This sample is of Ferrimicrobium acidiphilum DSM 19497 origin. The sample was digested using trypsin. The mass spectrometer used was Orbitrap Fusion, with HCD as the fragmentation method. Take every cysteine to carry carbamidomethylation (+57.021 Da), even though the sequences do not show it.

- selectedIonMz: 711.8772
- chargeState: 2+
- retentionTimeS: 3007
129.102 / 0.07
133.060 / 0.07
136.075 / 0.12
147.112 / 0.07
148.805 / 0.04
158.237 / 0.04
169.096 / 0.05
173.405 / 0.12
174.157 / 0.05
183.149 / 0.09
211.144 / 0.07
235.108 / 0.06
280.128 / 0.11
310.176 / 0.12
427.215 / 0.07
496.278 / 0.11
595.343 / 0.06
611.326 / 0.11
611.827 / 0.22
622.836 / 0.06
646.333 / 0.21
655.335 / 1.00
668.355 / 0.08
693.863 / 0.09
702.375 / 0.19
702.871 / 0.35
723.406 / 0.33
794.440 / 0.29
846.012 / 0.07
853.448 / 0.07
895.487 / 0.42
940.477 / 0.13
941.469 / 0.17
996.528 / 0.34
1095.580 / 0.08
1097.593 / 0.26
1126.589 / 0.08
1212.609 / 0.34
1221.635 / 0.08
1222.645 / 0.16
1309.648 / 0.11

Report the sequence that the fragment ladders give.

Since the precursor at m/z 711.8772 has charge 2+, its neutral mass is 1421.740 Da.

y series | from C-terminus | start H2O + H+ (19.018):
y1 147.112: +128.094 = K
y2 310.176: +163.064 = Y
y4 496.278: +186.102 = a gap consistent with S + V
y5 595.343: +99.065 = V
y ion 723.406: +128.063 = a gap consistent with Q, or A + G
y ion 794.440: +71.034 = A
y ion 895.487: +101.047 = T
y ion 996.528: +101.041 = T
y ion 1097.593: +101.065 = T
y ion 1212.609: +115.016 = D
y ion 1309.648: +97.039 = P
MH+ - last y ion: 113.10 = L/I

b ladder, read from the N-terminal end, beginning with a proton (1.007):
b2 211.144: +210.137 = a gap consistent with L/I + P
b4 427.215: +216.071 = a gap consistent with D + T, or E + S

That gives LPDTTTA<gap 128.063>V<gap 186.102>YK; these steps do not settle the rest. Any L could be I.

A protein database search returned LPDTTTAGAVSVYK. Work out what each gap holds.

GA accounts for the 128.063 gap (calc. 128.059).
SV accounts for the 186.102 gap (calc. 186.100).
Peptide mass: 1421.740 Da (calculated).

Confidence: 99%
What each peak is: 147.112 -> y1+ +K | 310.176 -> y2+ +Y | 496.278 -> y4+ +SV | 595.343 -> y5+ +V | 723.406 -> y7+ +GA | 794.440 -> y8+ +A | 895.487 -> y9+ +T | 996.528 -> y10+ +T | 1097.593 -> y11+ +T | 1212.609 -> y12+ +D | 1309.648 -> y13+ +P | 655.335 -> y13++ | 211.144 -> b2+ +LP | 427.215 -> b4+ +DT | 129.102 -> y1-H2O+ | 646.333 -> y13-H2O++ | 1095.580 -> b12-H2O+ | 183.149 -> a2+ | 702.871 -> parent-H2O++ | 136.075 -> imm(Y)